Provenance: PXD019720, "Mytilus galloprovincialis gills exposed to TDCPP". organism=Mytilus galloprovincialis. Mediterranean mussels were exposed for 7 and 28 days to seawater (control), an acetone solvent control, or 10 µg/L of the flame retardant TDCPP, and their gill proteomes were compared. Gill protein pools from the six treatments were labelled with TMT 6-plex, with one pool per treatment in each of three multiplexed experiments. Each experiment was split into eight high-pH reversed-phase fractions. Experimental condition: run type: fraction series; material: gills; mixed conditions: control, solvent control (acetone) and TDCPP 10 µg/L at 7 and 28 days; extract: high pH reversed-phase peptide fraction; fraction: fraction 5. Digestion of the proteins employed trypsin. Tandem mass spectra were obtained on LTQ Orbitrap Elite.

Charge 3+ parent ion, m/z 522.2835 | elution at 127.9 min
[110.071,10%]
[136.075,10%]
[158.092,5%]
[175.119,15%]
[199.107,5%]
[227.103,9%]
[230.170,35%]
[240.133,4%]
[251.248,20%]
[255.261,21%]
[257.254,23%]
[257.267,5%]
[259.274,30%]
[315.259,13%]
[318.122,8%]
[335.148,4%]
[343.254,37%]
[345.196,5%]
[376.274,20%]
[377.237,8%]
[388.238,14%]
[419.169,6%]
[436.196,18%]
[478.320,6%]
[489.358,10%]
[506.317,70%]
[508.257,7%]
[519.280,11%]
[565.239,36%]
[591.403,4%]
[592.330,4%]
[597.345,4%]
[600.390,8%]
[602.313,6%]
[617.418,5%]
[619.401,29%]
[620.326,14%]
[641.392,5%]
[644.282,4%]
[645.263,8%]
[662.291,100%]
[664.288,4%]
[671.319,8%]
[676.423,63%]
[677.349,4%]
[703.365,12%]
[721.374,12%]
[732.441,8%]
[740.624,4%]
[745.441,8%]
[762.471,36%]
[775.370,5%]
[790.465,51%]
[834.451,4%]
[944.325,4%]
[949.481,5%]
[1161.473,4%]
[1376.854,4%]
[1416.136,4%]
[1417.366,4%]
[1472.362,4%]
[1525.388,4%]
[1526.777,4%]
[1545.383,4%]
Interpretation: (+229.16)-IYIGNLPETC(+57.02)R
Confidence: 99%
Close rivals: none close
Formula: C66[13C]4H114N17[15N]O20S
Theoretical neutral mass: 1563.8282 Da
Mass error: +0.3 ppm
Bonds covered: 10 of 10
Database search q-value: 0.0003
Source protein: RNA-binding protein 4 (MGAL_10B054948, A0A8B6F942)
Location: 16-26
Species: Mytilus galloprovincialis
Assignments:
y_1 +R	175.119
y_2 +C(+57.02)	335.148
y_3 +T	436.196
y_4 +E	565.239
y_5 +P	662.291
y_6 +L	775.370
b_1 +(+229.16)-I	343.254
b_2 +Y	506.317
b_3 +I	619.401
b_4 +G	676.423
b_5 +N	790.465
y_1-17	158.092
y_2-17	318.122
y_3-17	419.169
y_5-18	644.282
y_5-17	645.263
a_1	315.259
a_2	478.320
a_3	591.403
a_5	762.471
PE-28 internal	199.107
PE internal	227.103
imm Y	136.075
cleaved tag	230.170